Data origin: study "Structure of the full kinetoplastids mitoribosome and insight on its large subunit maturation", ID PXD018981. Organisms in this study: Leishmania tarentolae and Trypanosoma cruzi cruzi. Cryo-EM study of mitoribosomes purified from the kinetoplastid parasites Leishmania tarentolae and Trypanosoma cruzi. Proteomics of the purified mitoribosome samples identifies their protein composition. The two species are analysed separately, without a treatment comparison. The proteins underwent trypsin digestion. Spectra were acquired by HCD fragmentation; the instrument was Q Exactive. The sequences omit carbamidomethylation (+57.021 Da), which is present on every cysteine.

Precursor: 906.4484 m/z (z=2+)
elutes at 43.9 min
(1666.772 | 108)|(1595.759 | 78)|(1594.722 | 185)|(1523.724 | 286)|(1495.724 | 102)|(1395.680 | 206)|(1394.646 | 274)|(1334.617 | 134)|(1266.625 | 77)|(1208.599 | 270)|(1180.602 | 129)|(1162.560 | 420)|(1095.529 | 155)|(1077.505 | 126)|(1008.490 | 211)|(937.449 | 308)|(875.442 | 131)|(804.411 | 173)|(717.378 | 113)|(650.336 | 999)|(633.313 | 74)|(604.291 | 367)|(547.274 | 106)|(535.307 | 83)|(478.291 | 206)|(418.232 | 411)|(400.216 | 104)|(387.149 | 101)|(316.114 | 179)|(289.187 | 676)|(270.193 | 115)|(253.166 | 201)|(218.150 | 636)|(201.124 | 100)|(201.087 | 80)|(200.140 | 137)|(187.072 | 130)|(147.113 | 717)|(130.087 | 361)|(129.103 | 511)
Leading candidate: LRAHGDGTEASLGEEAAK
Confidence in the match: almost certain, 99%
PTMs: none | Molecular formula: C74H122N24O29 | Theoretical neutral mass: 1810.8810 Da | Bonds covered: 13 of 17 | Organism: Leishmania tarentolae | Neutral mass: 1810.882 Da | Order taken from the database: L1-R2, A3-H4, G7-E9
Annotated peaks:
- b6, 650.336
- y1, 147.113
- y3, 289.187
- y2, 218.150
- y1-H2O, 129.103
- y12, 1162.560
- y4, 418.232
- y6, 604.291
- y1-NH3, 130.087
- b9, 937.449
- b15, 1523.724
- b14, 1394.646
- b12, 1208.599
- b10, 1008.490
- b4, 478.291
- b2-NH3, 253.166
- b16, 1594.722
- internal GEE, 316.114
- y8, 804.411
- b11, 1095.529
- y2-H2O, 200.140
- y14, 1334.617
- y9, 875.442
- internal GE, 187.072
- a12, 1180.602
- b11-H2O, 1077.505
- b2, 270.193
- y7, 717.378
- y5, 547.274
- y4-H2O, 400.216
- a15, 1495.724
- internal GEEA, 387.149
- y2-NH3, 201.124
- b5, 535.307
- internal EA, 201.087
- b13^2+, 633.313